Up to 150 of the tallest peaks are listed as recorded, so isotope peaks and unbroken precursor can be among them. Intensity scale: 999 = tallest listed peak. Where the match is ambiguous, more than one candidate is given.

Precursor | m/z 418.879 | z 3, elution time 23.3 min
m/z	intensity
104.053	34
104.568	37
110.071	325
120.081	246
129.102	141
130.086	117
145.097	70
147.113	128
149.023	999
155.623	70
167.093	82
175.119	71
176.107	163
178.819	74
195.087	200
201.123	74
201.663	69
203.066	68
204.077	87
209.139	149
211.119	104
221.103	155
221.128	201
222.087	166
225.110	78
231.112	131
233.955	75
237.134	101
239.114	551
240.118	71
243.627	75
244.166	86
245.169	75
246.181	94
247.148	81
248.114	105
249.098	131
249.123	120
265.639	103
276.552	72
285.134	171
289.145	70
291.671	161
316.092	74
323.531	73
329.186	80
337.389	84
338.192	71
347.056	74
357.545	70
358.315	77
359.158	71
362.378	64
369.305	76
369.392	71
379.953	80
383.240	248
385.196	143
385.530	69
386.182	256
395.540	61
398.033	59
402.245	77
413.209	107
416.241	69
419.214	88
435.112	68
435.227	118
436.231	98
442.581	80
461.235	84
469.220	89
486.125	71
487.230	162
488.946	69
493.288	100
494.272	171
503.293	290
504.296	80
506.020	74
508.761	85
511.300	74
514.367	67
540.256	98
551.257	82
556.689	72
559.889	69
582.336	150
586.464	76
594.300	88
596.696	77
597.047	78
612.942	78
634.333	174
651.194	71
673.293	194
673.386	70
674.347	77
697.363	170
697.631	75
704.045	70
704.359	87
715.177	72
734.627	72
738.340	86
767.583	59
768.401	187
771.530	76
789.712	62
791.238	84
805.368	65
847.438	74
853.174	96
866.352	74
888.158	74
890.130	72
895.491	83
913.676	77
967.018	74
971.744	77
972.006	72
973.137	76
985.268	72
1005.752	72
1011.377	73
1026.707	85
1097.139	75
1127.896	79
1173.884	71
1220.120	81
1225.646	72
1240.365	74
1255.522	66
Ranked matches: {"THFTADAQHVK": 0.99}
Modified residues: none
Calculated mass: 1253.6153 Da
Matched intensity: 32%
From protein: Uncharacterized protein (CHLRE_12g495250v5, A0A2K3D212)
Position in protein: 190-200
Protein's organism: Chlamydomonas reinhardtii
Measured neutral mass: 1253.615 Da
What each peak is:
ion	m/z
b2	239.11
H immonium	110.07
b3	386.18
y3	383.24
F immonium	120.08
b6	673.29
y7	768.40
y4-NH3	494.27
y6	697.36
b4	487.23
y5^2	291.67
b2-H2O	221.10
y5	582.34
y10^3	385.20
y1-H2O	129.10
y1	147.11
y8^2	435.23
y1-NH3	130.09
a2	211.12
y4-H2O	493.29
int. AQHV	436.23
b5-H2O	540.26
y2	246.18
b4-H2O	469.22
y9^2	508.76
y4	511.30
int. TADA	359.16
b2 M+1	240.12
y10^3 M+1	385.53

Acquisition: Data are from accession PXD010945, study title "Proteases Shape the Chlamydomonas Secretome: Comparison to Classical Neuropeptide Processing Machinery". Sample from Chlamydomonas reinhardtii. Soluble mating secretome separated by SDS-PAGE, gel slices in-gel digested with trypsin; nanoUPLC C18 reversed-phase, 3-35% acetonitrile gradient, Orbitrap Fusion DDA; Mascot search. Conditions of this sample: material: soluble secretome of mating gametes; extract: SDS-PAGE gel slice, tryptic digest. Protein cleavage by trypsin. The experiment used Orbitrap Fusion as its mass spectrometer.